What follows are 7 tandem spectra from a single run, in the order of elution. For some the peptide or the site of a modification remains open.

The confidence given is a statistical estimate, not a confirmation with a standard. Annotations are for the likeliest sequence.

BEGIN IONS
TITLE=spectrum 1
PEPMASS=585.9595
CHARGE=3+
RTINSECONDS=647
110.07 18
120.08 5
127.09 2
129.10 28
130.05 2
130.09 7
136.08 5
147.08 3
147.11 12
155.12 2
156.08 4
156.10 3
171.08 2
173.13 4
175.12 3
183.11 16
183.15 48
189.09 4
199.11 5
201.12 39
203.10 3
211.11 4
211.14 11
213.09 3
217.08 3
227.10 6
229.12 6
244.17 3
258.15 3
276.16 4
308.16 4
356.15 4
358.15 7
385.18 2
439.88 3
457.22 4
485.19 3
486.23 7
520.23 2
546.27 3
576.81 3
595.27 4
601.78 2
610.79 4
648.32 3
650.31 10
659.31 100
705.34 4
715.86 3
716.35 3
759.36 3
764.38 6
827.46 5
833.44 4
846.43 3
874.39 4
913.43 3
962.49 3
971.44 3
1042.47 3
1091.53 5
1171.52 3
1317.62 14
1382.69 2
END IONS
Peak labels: y(1)+ +K (147.11); y(2)+ +E (276.16); y(3)++ +E (203.10); y(4)+ +D (520.23); y(5)+ +K(+57.02) (705.34); y(6)+ +K (833.44); y(7)+ +E (962.49); y(8)+ +E (1091.53); y(8)++ (546.27); y(9)++ +E (610.79); y(10)+ +P (1317.62); y(10)++ (659.31); y(11)++ +I (715.86); y(12)++ +P (764.38); b(2)+ +EV (229.12); y(1)-H2O+ (129.10); y(1)-NH3+ (130.09); y(2)-H2O+ (258.15); y(9)-H2O++ (601.78); y(10)-H2O++ (650.31); b(2)-H2O+ (211.11); b(3)-H2O+ (308.16); a(2)+ (201.12); internal PI-CO (183.15); internal PE-CO (199.11); internal PI (211.14); internal PE (227.10); internal PEE (356.15); internal PEEE (485.19); y(11)++ M+1 (716.35)
Plausible peptides:
#1 EVPIPEEEKK(+57.02)DEEK, about even, 40%
#2 EVPIPEEEK(+57.02)KDEEK, less likely, 25%
#3 something unlisted, less likely, 35%

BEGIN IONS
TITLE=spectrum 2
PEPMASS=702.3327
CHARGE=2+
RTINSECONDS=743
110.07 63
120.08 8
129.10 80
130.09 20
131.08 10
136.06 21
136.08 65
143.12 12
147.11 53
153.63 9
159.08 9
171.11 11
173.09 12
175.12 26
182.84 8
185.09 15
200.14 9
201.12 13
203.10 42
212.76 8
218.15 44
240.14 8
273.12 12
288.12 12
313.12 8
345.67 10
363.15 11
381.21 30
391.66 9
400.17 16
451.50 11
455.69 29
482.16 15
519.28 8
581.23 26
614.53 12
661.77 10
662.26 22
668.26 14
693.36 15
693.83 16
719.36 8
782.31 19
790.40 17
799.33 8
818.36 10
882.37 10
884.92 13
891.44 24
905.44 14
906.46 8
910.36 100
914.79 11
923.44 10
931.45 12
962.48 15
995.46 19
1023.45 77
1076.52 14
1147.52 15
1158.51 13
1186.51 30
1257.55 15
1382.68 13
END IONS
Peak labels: y(1)+ +K (147.11); y(2)+ +A (218.15); y(3)+ +Y (381.21); b(4)+ (482.16); b(5)+ +V (581.23); b(6)+ +S (668.26); b(7)+ +N (782.31); b(7)++ (391.66); b(8)+ +Q (910.36); b(8)++ (455.69); b(9)+ +L (1023.45); b(10)+ +Y (1186.51); b(11)+ +A (1257.55); y(1)-H2O+ (129.10); y(1)-NH3+ (130.09); y(2)-H2O+ (200.14); y(2)-NH3+ (201.12); a(8)+ (882.37); a(9)+ (995.46); a(10)+ (1158.51); H immonium (110.07); Y immonium (136.08)
Plausible peptides:
#1 DH(+57.02)GDVSNQLYAK, about even, 50%
#2 D(+57.02)HGDVSNQLYAK, less likely, 10%
#3 DHGD(+57.02)VSNQLYAK, less likely, 5%
#4 something unlisted, less likely, 35%

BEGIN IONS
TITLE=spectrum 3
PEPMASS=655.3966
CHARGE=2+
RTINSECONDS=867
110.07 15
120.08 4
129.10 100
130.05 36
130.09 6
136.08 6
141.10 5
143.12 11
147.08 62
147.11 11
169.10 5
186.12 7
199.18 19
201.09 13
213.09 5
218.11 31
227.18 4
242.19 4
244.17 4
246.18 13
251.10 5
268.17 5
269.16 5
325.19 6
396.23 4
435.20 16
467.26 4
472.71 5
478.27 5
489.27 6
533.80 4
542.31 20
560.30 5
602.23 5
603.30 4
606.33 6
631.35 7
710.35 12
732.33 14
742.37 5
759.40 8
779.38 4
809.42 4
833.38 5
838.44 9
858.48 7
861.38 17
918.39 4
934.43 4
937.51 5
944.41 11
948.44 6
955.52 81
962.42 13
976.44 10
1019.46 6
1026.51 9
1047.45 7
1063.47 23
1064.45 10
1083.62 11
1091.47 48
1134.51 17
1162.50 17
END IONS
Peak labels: y(1)+ +K (147.11); y(2)+ +V (246.18); y(4)+ +QD (489.27); y(5)+ +A (560.30); y(6)+ +A (631.35); y(7)+ +Q (759.40); y(8)+ +V (858.48); y(9)+ +P (955.52); y(9)++ (478.27); y(10)+ +K (1083.62); y(10)++ (542.31); b(2)+ +LI (227.18); y(1)-H2O+ (129.10); y(1)-NH3+ (130.09); y(7)-NH3+ (742.37); y(9)-H2O+ (937.51); y(10)-NH3++ (533.80); a(2)+ (199.18); internal PVQ (325.19); internal PVQA (396.23); internal PVQAA (467.26)
Plausible peptides:
#1 LIKPVQAAQDVK, almost certain, 99%
Modifications: none; Termini: one end was not made by the enzyme

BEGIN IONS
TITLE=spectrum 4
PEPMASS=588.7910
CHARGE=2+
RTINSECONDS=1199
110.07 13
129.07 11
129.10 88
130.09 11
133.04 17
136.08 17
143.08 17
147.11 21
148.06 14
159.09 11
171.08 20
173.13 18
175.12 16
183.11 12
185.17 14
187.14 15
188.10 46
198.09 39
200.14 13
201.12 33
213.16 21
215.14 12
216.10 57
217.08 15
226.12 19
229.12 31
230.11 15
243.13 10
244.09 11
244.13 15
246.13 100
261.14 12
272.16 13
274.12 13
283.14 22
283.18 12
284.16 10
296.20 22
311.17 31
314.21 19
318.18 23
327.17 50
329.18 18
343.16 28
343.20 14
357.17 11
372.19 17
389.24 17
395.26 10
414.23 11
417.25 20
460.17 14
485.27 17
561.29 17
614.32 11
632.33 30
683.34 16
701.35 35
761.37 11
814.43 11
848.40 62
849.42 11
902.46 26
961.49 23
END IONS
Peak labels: y(1)+ +E (148.06); y(2)+ +L (261.14); y(3)+ +K (389.24); y(5)+ +GD (561.29); y(6)+ +A (632.33); y(7)+ +E (761.37); y(8)+ +S (848.40); y(9)+ +I (961.49); b(2)+ +NT (216.10); b(3)+ +I (329.18); y(2)-H2O+ (243.13); y(6)-H2O+ (614.32); y(7)-H2O++ (372.19); b(2)-H2O+ (198.09); b(3)-H2O+ (311.17); a(2)+ (188.10); internal AGD (244.09)
Plausible peptides:
#1 NTISEAGDKLE, almost certain, 99%
Modifications: none; Termini: one end was not made by the enzyme

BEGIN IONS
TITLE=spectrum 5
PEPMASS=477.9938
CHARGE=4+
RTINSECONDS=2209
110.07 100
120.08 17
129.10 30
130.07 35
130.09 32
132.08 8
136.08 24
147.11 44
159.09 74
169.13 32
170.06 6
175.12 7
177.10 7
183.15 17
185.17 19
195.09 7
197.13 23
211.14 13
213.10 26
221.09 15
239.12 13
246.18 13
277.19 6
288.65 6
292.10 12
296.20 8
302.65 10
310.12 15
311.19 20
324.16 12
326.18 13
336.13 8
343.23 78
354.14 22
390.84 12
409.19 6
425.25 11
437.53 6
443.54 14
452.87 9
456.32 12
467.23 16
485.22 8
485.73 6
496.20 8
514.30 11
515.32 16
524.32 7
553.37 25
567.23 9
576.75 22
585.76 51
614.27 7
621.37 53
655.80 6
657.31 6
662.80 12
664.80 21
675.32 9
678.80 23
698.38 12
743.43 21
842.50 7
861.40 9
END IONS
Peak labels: y(1)+ +K (147.11); y(2)+ +V (246.18); y(3)+ +P (343.23); y(4)+ +L (456.32); y(5)+ +P (553.37); y(5)++ (277.19); b(2)+ +HT (239.12); b(3)+ +D (354.14); b(4)+ +L (467.23); b(5)++ +H (302.65); b(6)+ +A (675.32); b(7)+ +W (861.40); b(10)++ +HGD (585.76); b(10)+++ (390.84); b(11)++ +W (678.80); b(11)+++ (452.87); b(12)+++ +P (485.22); y(1)-H2O+ (129.10); y(1)-NH3+ (130.09); b(3)-H2O+ (336.13); b(6)-H2O+ (657.31); b(10)-H2O++ (576.75); internal PV-CO (169.13); internal PL-CO (183.15); internal HG (195.09); internal PV (197.13); internal PL (211.14); internal HGD (310.12); internal WHGD (496.20); H immonium (110.07); W immonium (159.09)
Plausible peptides:
#1 HTDLHAWHGDWPLPVK, almost certain, 99%
Modifications: none; Termini: one end was not made by the enzyme

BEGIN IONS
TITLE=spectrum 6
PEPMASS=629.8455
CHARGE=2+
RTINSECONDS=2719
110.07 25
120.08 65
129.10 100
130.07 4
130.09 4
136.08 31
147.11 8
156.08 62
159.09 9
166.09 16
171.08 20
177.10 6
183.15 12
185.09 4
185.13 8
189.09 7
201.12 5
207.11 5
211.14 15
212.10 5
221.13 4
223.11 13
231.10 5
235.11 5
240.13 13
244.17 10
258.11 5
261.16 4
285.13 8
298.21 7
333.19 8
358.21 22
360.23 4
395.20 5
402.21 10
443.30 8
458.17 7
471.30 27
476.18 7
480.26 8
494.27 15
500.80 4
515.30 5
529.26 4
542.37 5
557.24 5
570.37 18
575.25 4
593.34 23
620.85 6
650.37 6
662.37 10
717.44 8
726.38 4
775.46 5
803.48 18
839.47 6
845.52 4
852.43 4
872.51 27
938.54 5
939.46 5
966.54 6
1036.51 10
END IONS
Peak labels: y(1)+ +H (156.08); y(3)+ +VF (402.21); y(4)+ +L (515.30); y(5)+ +F (662.37); y(6)+ +L (775.46); y(7)+ +P (872.51); y(8)++ +K (500.80); y(2)-H2O+ (285.13); b(6)-H2O+ (726.38); b(7)-H2O+ (839.47); b(8)-H2O+ (938.54); a(2)+ (231.10); p-H2O++ (620.85); internal PLF (358.21); internal FLV (360.23); internal PLFL (471.30); internal PLFLV (570.37); internal PLFLVF (717.44); H immonium (110.07); F immonium (120.08)
Plausible peptides:
#1 EEKPLFLVFH, almost certain, 99%
Modifications: none; Termini: one end was not made by the enzyme

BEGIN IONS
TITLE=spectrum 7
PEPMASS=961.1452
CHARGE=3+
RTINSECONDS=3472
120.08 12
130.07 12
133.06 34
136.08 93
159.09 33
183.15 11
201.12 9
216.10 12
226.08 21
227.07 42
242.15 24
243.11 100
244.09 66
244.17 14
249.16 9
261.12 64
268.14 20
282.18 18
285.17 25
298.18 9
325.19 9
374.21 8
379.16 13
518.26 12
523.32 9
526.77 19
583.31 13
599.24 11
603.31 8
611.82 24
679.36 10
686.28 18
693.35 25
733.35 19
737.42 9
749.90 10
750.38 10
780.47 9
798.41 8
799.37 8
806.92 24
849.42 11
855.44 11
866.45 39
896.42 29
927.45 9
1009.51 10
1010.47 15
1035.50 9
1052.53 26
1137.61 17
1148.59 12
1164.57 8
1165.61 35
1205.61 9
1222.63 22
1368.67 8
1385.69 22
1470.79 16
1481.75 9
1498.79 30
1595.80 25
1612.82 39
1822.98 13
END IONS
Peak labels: b(2)+ +QR (285.17); b(8)+ (866.45); b(9)+ +W (1052.53); b(9)++ (526.77); b(10)+ +I (1165.61); b(10)++ (583.31); b(11)+ +G (1222.63); b(11)++ (611.82); b(12)+ +Y (1385.69); b(12)++ (693.35); b(13)+ +I (1498.79); b(13)++ (749.90); b(14)+ +N (1612.82); b(14)++ (806.92); b(15)++ +P (855.44); b(21)++ (1164.57); b(2)-NH3+ (268.14); b(8)-NH3+ (849.42); b(9)-NH3+ (1035.50); b(9)-NH3++ (518.26); b(10)-NH3+ (1148.59); b(11)-NH3+ (1205.61); b(11)-NH3++ (603.31); b(12)-NH3+ (1368.67); b(13)-NH3+ (1481.75); b(14)-NH3+ (1595.80); b(14)-NH3++ (798.41); a(13)+ (1470.79); internal NE-CO (216.10); internal NE-H2O (226.08); internal GQG (243.11); internal NE (244.09); internal INP (325.19); Y immonium (136.08); W immonium (159.09)
Plausible peptides:
#1 QRPGQGLEWIGYINPGNGYINYNEK isolated at M+1, highly likely, 85%
#2 something unlisted, less likely, 15%
Modifications: none

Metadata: The origin of the sample is Saccharomyces cerevisiae. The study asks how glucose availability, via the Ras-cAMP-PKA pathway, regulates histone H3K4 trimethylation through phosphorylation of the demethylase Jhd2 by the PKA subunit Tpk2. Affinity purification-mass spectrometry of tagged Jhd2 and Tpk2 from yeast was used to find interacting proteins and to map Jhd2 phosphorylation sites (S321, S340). Yeast grown in YPD to OD600 1.0; bead-beater lysis; anti-FLAG or IgG bead pull-down of tagged bait; on-bead reduction, alkylation, trypsin digestion; C18 desalting; nanoLC (PepMap C18, 70 min gradient) on Q Exactive HF, DDA; Proteome Discoverer search with phosphosites. For digestion, trypsin was used. Fragmentation by HCD; spectra measured on Q Exactive HF.